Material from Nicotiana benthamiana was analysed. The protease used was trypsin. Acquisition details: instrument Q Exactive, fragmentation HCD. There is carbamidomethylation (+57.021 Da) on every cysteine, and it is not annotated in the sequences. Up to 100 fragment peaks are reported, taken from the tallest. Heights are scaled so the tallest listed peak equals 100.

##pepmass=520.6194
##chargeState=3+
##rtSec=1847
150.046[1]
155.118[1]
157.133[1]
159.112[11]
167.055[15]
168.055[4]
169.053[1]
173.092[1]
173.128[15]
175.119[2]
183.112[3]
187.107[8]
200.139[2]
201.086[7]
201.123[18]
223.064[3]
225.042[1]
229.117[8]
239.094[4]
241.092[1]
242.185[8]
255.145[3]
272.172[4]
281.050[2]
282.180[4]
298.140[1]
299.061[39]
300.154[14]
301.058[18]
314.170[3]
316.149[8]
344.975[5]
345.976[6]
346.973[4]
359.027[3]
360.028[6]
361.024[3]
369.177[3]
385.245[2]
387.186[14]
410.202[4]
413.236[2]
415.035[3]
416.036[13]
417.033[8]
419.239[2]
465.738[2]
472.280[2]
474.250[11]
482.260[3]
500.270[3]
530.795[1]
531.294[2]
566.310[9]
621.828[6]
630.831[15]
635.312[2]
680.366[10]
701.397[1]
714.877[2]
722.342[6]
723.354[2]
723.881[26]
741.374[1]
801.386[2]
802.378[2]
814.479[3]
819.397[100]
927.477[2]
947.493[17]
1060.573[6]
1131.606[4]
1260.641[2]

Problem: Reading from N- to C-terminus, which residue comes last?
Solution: Arginine (R)

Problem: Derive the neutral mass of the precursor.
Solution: It comes to 1558.836 Da, via (m/z − 1.00728) × 3.

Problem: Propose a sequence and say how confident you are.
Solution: ISVEALKPSDTFPR - 99%

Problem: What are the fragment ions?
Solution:
159.112 → internal-SV-CO
173.092 → internal-EA-CO
173.128 → a2
175.119 → y1
183.112 → b2-H2O
187.107 → internal-SV
201.086 → internal-EA
201.123 → b2
229.117 → internal-VE
242.185 → internal-LK
255.145 → y2-NH3
272.172 → y2
282.180 → b3-H2O
298.140 → internal-SVE-H2O
300.154 → internal-VEA
314.170 → internal-EAL
316.149 → internal-SVE
387.186 → internal-SVEA
410.202 → y7++
413.236 → internal-VEAL
419.239 → y3
465.738 → y8-NH3++
474.250 → y8++
482.260 → b5-H2O
500.270 → b5
530.795 → y9++
531.294 → y9++ isotope
566.310 → y10++
621.828 → y11-H2O++
630.831 → y11++
635.312 → y5
680.366 → y12++
714.877 → y13-H2O++
722.342 → y6
723.881 → y13++
801.386 → y7-H2O
802.378 → y7-NH3
819.397 → y7
947.493 → y8
1060.573 → y9
1131.606 → y10

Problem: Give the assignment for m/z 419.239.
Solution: m/z 419.239 = y3; the last 3 residues (FPR), charge 1+.

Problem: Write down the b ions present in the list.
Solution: b2 and b5.

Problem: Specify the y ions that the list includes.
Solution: y1, y2, y3, y5, y6, y7, y8, y9, y10, y11, y12 and y13.

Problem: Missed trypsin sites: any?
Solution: Missed cleavages: none.